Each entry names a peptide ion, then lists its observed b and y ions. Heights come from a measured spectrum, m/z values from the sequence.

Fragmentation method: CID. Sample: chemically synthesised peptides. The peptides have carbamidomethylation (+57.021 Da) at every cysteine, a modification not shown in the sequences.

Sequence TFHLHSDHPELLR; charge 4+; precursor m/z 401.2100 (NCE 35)
144.605(1) [y2^2]  175.119(3) [y1]  201.147(1) [y3^2]
249.123(4) [b2]  250.137(1) [b4^2]  255.485(1) [y6^3]
280.133(1) [b7^3]  288.203(4) [y2]  293.828(1) [y7^3]
314.195(100) [y5^2]  318.666(5) [b5^2]  322.838(1) [y8^3]
325.819(2) [b8^3]  358.170(1) [b9^3]  368.525(3) [y9^3]
382.724(6) [y6^2]  386.182(9) [b3]  401.184(1) [b10^3]
401.287(1) [y3]  406.219(2) [y10^3]  419.696(1) [b7^2]
438.879(1) [b11^3]  440.238(1) [y7^2]  451.906(93) [y11^3]
476.574(1) [b12^3]  483.754(13) [y8^2]  488.225(21) [b8^2]
499.266(1) [b4]  500.928(36) [y12^3]  530.330(5) [y4]
536.752(1) [b9^2]  552.283(6) [y9^2]  608.825(2) [y10^2]
627.382(3) [y5]  636.325(1) [b5]  657.815(1) [b11^2]
677.355(1) [y11^2]  723.357(1) [b6]  764.441(1) [y6]
838.384(2) [b7]  879.468(1) [y7]  966.500(1) [y8]

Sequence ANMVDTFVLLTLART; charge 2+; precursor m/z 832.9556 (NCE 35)
276.167(3) [y2]  317.128(1) [b3]  347.204(5) [y3]
394.255(1) [y7^2]  416.196(2) [b4]  460.288(7) [y4]
517.324(2) [y9^2]  531.223(1) [b5]  561.336(13) [y5]
625.361(4) [y11^2]  632.271(3) [b6]  674.420(16) [y6]
740.416(8) [y13^2]  773.427(100) [b14^2]  779.339(14) [b7]
787.504(20) [y7]  797.437(19) [y14^2]  878.408(7) [b8]
886.572(4) [y8]  991.492(6) [b9]  1033.641(2) [y9]
1104.576(5) [b10]  1134.688(4) [y10]  1205.623(2) [b11]
1249.715(2) [y11]  1318.708(4) [b12]  1348.783(3) [y12]
1389.745(2) [b13]  1479.824(1) [y13]  1593.867(1) [y14]

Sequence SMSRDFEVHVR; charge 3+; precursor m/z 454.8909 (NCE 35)
175.119(9) [y1]  206.127(28) [y3^2]  219.080(6) [b2]
231.610(1) [b4^2]  255.661(48) [y4^2]  274.187(27) [y2]
289.124(2) [b5^2]  306.112(1) [b3]  320.182(2) [y5^2]
362.658(2) [b6^2]  393.716(74) [y6^2]  411.246(70) [y3]
427.179(13) [b7^2]  462.213(4) [b4]  476.713(2) [b8^2]
510.315(43) [y4]  529.281(3) [y8^2]  545.243(13) [b9^2]
572.797(100) [y9^2]  577.240(41) [b5]  594.777(5) [b10^2]
638.317(21) [y10^2]  639.357(13) [y5]  724.308(9) [b6]
786.426(1) [y6]  853.351(41) [b7]  901.453(1) [y7]
952.419(10) [b8]  1089.478(1) [b9]

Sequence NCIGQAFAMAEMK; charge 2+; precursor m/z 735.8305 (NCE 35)
275.081(16) [b2]  278.153(2) [y2]  388.165(26) [b3]
407.196(4) [y3]  414.193(26) [y7^2]  445.186(5) [b4]
449.712(2) [y8^2]  478.233(16) [y4]  513.741(4) [y9^2]
542.252(7) [y10^2]  573.245(7) [b5]  598.794(5) [y11^2]
609.273(12) [y5]  644.282(16) [b6]  678.809(70) [y12^2]
680.311(35) [y6]  791.350(8) [b7]  827.379(24) [y7]
862.388(8) [b8]  898.416(47) [y8]  993.428(22) [b9]
1026.475(12) [y9]  1064.465(6) [b10]  1083.496(100) [y10]
1193.508(10) [b11]  1196.580(13) [y11]  1324.548(25) [b12]
1356.611(1) [y12]

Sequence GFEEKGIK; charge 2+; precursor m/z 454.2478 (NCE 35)
147.113(13) [y1]  205.097(39) [b2]  223.160(1) [y4^2]
260.197(3) [y2]  287.682(1) [y5^2]  296.142(1) [b5^2]
317.218(23) [y3]  324.653(1) [b6^2]  334.140(8) [b3]
352.203(15) [y6^2]  381.195(1) [b7^2]  425.737(32) [y7^2]
445.313(73) [y4]  463.182(5) [b4]  574.356(56) [y5]
591.277(3) [b5]  648.299(5) [b6]  703.398(100) [y6]
761.383(40) [b7]  850.467(1) [y7]

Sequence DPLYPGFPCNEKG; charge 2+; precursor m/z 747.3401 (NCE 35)
213.087(1) [b2]  326.171(18) [b3]  333.177(1) [y3]
352.655(1) [y6^2]  426.189(1) [y7^2]  447.220(1) [y4]
489.234(33) [b4]  503.227(6) [y9^2]  584.758(5) [y10^2]
586.287(1) [b5]  607.250(1) [y5]  641.300(1) [y11^2]
643.309(1) [b6]  689.827(2) [y12^2]  704.303(10) [y6]
709.824(2) [b12^2]  790.377(8) [b7]  851.372(1) [y7]
887.430(1) [b8]  908.393(2) [y8]  1005.446(100) [y9]
1047.460(1) [b9]  1161.503(1) [b10]  1168.509(6) [y10]
1281.593(1) [y11]  1290.546(1) [b11]

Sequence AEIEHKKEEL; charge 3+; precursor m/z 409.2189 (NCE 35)
132.102(1) [y1]  201.087(8) [b2]  259.645(1) [y4^2]
261.145(1) [y2]  290.640(1) [b5^2]  314.171(1) [b3]
323.692(1) [y5^2]  354.687(1) [b6^2]  390.187(1) [y3]
392.222(6) [y6^2]  418.735(1) [b7^2]  443.214(1) [b4]
456.743(5) [y7^2]  483.256(1) [b8^2]  513.285(100) [y8^2]
518.282(1) [y4]  547.777(2) [b9^2]  577.806(20) [y9^2]
580.273(1) [b5]  646.377(1) [y5]  708.367(1) [b6]
783.436(1) [y6]  836.462(1) [b7]  912.479(1) [y7]

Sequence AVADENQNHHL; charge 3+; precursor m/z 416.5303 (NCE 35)
132.102(1) [y1]  171.113(8) [b2]  203.614(1) [y3^2]
242.150(1) [b3]  260.635(1) [y4^2]  269.161(1) [y2]
357.177(1) [b4]  381.686(1) [y6^2]  406.220(1) [y3]
446.207(1) [y7^2]  486.219(1) [b5]  490.215(1) [b9^2]
503.720(5) [y8^2]  520.263(1) [y4]  539.239(100) [y9^2]
558.745(1) [b10^2]  588.773(2) [y10^2]  648.321(1) [y5]
728.321(1) [b7]  762.364(1) [y6]

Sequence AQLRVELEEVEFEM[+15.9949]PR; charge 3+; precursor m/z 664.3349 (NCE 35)
200.103(5) [b2]  235.148(1) [b4^2]  272.172(20) [y2]
313.187(5) [b3]  348.163(5) [y5^2]  349.203(1) [b6^2]
405.745(2) [b7^2]  412.684(6) [y6^2]  419.207(22) [y3]
462.218(7) [y7^2]  469.288(5) [b4]  470.267(5) [b8^2]
526.740(5) [y8^2]  534.788(20) [b9^2]  548.250(35) [y4]
568.357(6) [b5]  584.322(57) [b10^2]  591.261(6) [y9^2]
648.843(97) [b11^2]  695.318(46) [y5]  697.399(11) [b6]
712.324(2) [y11^2]  722.378(50) [b12^2]  786.899(44) [b13^2]
810.483(15) [b7]  824.361(42) [y6]  839.909(47) [y13^2]
860.417(65) [b14^2]  896.451(100) [y14^2]  908.943(2) [b15^2]
923.429(9) [y7]  939.526(12) [b8]  960.480(1) [y15^2]
1052.472(4) [y8]  1068.568(13) [b9]  1167.637(7) [b10]
1181.514(4) [y9]  1296.679(3) [b11]  1443.748(1) [b12]

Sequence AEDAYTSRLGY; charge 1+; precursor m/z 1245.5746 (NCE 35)
352.187(1) [y3]  387.151(1) [b4]  508.288(1) [y4]
550.214(1) [b5]  595.320(2) [y5]  651.262(1) [b6]
696.367(2) [y6]  738.294(1) [b7]  859.431(3) [y7]
894.395(7) [b8]  930.468(100) [y8]  1007.479(2) [b9]
1045.495(22) [y9]  1064.501(10) [b10]  1174.537(1) [y10]

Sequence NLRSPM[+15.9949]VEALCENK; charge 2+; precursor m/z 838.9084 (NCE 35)
261.156(36) [y2]  384.235(39) [b3]  390.198(18) [y3]
407.716(2) [b7^2]  432.200(3) [y7^2]  471.267(23) [b4]
472.237(5) [b8^2]  481.734(9) [y8^2]  507.755(16) [b9^2]
550.229(72) [y4]  555.252(40) [y9^2]  564.298(15) [b10^2]
568.320(10) [b5]  647.294(8) [y11^2]  663.313(42) [y5]
715.356(29) [b6]  725.345(28) [y12^2]  734.350(100) [y6]
765.856(25) [b13^2]  781.887(23) [y13^2]  814.424(61) [b7]
863.393(35) [y7]  943.467(87) [b8]  962.461(24) [y8]
1014.504(65) [b9]  1109.497(18) [y9]  1127.588(92) [b10]
1206.549(19) [y10]  1287.618(29) [b11]  1293.581(24) [y11]
1416.661(42) [b12]  1449.682(5) [y12]  1530.704(12) [b13]

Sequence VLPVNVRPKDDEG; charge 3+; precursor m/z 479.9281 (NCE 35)
205.082(1) [y2]  213.160(7) [b2]  282.119(1) [y5^2]
310.213(1) [b3]  320.109(1) [y3]  389.750(1) [b7^2]
408.696(1) [y7^2]  409.281(23) [b4]  435.136(1) [y4]
438.277(1) [b8^2]  458.230(1) [y8^2]  515.252(1) [y9^2]
523.324(1) [b5]  559.838(1) [b10^2]  563.231(1) [y5]
564.786(1) [y10^2]  613.312(100) [y11^2]  617.351(1) [b11^2]
622.392(1) [b6]  660.284(1) [y6]  669.854(1) [y12^2]
681.872(1) [b12^2]  1029.496(1) [y9]

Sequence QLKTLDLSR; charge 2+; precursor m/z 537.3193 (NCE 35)
175.119(17) [y1]  236.150(1) [b4^2]  242.150(9) [b2]
262.151(17) [y2]  302.177(3) [y5^2]  350.205(3) [b6^2]
370.245(6) [b3]  375.235(100) [y3]  416.748(36) [y7^2]
450.263(10) [b8^2]  471.293(14) [b4]  473.290(24) [y8^2]
490.262(21) [y4]  584.377(5) [b5]  603.346(34) [y5]
699.404(52) [b6]  704.394(68) [y6]  812.488(4) [b7]
832.489(58) [y7]  899.520(18) [b8]  945.573(9) [y8]

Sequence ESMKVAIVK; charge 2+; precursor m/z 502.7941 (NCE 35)
147.113(19) [y1]  217.082(5) [b2]  246.181(43) [y2]
265.189(1) [y5^2]  288.147(1) [b5^2]  323.665(1) [b6^2]
329.237(9) [y6^2]  348.122(3) [b3]  359.265(13) [y3]
380.207(1) [b7^2]  394.757(43) [y7^2]  430.302(68) [y4]
438.273(100) [y8^2]  476.217(13) [b4]  529.371(72) [y5]
575.286(8) [b5]  646.323(7) [b6]  657.466(41) [y6]
759.407(27) [b7]  788.506(28) [y7]  858.475(45) [b8]
875.538(4) [y8]